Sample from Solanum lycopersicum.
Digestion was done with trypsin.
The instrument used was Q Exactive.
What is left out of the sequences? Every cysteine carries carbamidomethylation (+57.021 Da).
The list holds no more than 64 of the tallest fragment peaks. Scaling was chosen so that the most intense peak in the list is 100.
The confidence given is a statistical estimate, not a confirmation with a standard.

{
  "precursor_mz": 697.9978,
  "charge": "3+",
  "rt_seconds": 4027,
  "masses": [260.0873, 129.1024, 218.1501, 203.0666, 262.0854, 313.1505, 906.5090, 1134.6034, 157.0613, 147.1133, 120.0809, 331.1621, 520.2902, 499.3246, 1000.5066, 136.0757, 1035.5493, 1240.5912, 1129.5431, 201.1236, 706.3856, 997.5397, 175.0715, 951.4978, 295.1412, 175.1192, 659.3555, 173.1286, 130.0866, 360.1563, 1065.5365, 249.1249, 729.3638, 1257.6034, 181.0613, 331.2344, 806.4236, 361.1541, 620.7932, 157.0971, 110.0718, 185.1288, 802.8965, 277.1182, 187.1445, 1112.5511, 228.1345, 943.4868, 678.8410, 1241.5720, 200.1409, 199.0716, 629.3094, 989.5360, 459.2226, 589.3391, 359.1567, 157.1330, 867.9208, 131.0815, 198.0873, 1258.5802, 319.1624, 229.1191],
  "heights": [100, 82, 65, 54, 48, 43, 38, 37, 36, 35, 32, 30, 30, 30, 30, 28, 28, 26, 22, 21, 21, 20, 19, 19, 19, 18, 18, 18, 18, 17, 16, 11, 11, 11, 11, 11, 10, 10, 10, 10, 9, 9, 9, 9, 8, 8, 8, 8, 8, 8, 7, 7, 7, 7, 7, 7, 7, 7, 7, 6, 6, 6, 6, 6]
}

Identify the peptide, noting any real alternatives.
SDGVEFTVQEGHFCPAIAK - 99%

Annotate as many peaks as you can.
y1 +K (147.1133); y2 +A (218.1501); y3 +I (331.2344); y5 +PA (499.3246); y6 +C (659.3555); y7 +F (806.4236); y8 +H (943.4868); y9 +G (1000.5066); y10 +E (1129.5431); y11 +Q (1257.6034); y11 2+ (629.3094); y12 2+ +V (678.8410); y13 2+ +T (729.3638); y14 2+ +F (802.8965); b2 +SD (203.0666); b3 +G (260.0873); b4 +V (359.1567); y1-H2O (129.1024); y1-NH3 (130.0866); y2-H2O (200.1409); y2-NH3 (201.1236); y11-NH3 (1240.5912); y11-NH3 2+ (620.7932); a2 (175.0715); a4 (331.1621); int. GV (157.0971); int. AI-CO (157.1330); int. AI (185.1288); int. VQ (228.1345); int. VE (229.1191); int. FT (249.1249); int. EF (277.1182); H immonium (110.0718); F immonium (120.0809)
Probably co-isolated: NM(+15.99)VESLSVPTFR/2 at m/z 698.35, with y1 (175.1192); b2 (262.0854); b3 (361.1541); y4 (520.2902); y6 (706.3856); y8 (906.5090); y9 (1035.5493)